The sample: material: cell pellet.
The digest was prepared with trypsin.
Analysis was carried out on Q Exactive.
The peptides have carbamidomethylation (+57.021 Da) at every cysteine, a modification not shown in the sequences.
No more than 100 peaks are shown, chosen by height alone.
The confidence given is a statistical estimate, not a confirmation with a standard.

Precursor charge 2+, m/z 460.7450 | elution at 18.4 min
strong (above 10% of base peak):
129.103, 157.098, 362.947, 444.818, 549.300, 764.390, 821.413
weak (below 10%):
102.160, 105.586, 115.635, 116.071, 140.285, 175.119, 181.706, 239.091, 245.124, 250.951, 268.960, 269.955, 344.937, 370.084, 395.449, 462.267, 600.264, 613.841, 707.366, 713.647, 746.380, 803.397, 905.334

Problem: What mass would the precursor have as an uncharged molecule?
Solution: Taking the proton mass 1.00728 off the m/z and then multiplying by 2 gives 919.475 Da.

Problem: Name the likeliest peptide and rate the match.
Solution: VGGGTSSLSR (prob. 99%)

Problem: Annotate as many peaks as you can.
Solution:
- a2, 129.103
- b2, 157.098
- y1, 175.119
- y2-NH3, 245.124
- y5, 549.300
- y7, 707.366
- y8, 764.390
- y9-H2O, 803.397
- y9, 821.413

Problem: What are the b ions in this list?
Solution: b2.

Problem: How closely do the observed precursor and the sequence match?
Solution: The calculated value is m/z 460.7434, and the resulting error is +3.4 ppm.

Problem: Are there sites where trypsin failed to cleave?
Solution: There are none.

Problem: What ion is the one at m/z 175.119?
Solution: The identity of the m/z 175.119 peak is y1: the last residue (R), charge 1+.